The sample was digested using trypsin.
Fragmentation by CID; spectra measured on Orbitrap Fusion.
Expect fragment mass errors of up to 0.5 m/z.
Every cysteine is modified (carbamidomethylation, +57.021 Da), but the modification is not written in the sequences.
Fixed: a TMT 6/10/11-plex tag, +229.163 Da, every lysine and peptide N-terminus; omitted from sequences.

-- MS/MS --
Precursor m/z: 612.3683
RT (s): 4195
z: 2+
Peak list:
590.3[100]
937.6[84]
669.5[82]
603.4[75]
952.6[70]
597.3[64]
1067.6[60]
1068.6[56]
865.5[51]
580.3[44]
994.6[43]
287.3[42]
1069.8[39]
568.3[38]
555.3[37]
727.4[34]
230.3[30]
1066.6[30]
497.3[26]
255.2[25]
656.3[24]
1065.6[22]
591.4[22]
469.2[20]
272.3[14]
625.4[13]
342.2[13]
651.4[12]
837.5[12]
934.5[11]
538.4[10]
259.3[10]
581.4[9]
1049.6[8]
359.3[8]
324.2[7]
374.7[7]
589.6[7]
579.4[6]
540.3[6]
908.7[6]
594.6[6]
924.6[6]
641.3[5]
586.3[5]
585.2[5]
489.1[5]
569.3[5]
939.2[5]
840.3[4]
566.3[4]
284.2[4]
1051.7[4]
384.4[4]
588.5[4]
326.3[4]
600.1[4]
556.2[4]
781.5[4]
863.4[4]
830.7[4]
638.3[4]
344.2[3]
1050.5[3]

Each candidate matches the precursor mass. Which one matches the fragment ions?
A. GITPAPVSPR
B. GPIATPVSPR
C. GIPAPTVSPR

Candidate B: GPIATPVSPR.

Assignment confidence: 99%
Peak annotations:
272.3 → y2
359.3 → y3
555.3 → y5
656.3 → y6
727.4 → y7
937.6 → y9
287.3 → b1
384.4 → b2
497.3 → b3
568.3 → b4
669.5 → b5
865.5 → b7
952.6 → b8
1049.6 → b9
255.2 → y2-NH3
342.2 → y3-NH3
538.4 → y5-NH3
638.3 → y6-H2O
651.4 → b5-H2O
934.5 → b8-H2O
259.3 → a1
540.3 → a4
837.5 → a7
924.6 → a8
469.2 → a3 or y9++
603.4 → prec-H2O++
556.2 → y5 isotope
569.3 → b4 isotope
1050.5 → b9 isotope